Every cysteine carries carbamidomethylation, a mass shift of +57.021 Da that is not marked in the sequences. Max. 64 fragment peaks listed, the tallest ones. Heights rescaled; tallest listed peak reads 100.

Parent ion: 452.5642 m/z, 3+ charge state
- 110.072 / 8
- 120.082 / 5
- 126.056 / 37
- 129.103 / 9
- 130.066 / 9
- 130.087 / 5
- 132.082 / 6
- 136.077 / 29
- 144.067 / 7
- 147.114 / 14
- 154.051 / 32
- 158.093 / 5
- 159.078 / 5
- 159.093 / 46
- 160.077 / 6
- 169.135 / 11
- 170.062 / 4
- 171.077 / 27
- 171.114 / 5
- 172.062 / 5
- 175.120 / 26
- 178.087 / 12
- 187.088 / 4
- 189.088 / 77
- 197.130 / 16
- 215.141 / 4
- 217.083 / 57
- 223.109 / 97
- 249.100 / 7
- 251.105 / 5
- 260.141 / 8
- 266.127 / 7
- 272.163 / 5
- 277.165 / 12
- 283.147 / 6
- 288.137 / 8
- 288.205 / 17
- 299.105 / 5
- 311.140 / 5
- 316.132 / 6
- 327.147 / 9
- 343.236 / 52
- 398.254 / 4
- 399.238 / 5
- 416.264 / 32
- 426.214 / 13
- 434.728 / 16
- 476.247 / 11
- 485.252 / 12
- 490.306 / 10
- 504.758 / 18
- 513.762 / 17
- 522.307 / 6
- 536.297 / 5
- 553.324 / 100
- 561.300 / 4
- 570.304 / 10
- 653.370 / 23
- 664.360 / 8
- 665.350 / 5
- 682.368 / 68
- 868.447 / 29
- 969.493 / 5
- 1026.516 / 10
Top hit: SELGTWEHQLR [0.99]
Modifications: none
Precursor mass error: +5.8 ppm
Protein: SURP and G-patch domain-containing protein 1 (SUGP1, Q8IWZ8)
Protein positions: 491-501
Species: Homo sapiens
Precursor neutral mass: 1354.671 Da
Order taken from the database: S1-E2
Assignments: [(110.072, "imm(H)"), (158.093, "y1-NH3"), (159.078, "int(GT)"), (159.093, "imm(W)"), (171.114, "int(LG)"), (175.120, "y1"), (189.088, "a2"), (217.083, "b2"), (260.141, "int(TW-CO)"), (266.127, "int(HQ)"), (272.163, "int(LGT)"), (277.165, "y4^2"), (288.137, "int(TW)"), (288.205, "y2"), (316.132, "int(WE)"), (398.254, "y3-H2O"), (399.238, "y3-NH3"), (416.264, "y3"), (426.214, "y6-NH3^2"), (434.728, "y6^2"), (476.247, "y7-H2O^2"), (485.252, "y7^2"), (504.758, "y8-H2O^2"), (513.762, "y8^2"), (536.297, "y4-NH3"), (553.324, "y4"), (561.300, "y9-H2O^2"), (570.304, "y9^2"), (664.360, "y5-H2O"), (682.368, "y5"), (868.447, "y6"), (969.493, "y7"), (1026.516, "y8")]

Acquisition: Sample organism: Homo sapiens. Peptide fragmentation: HCD.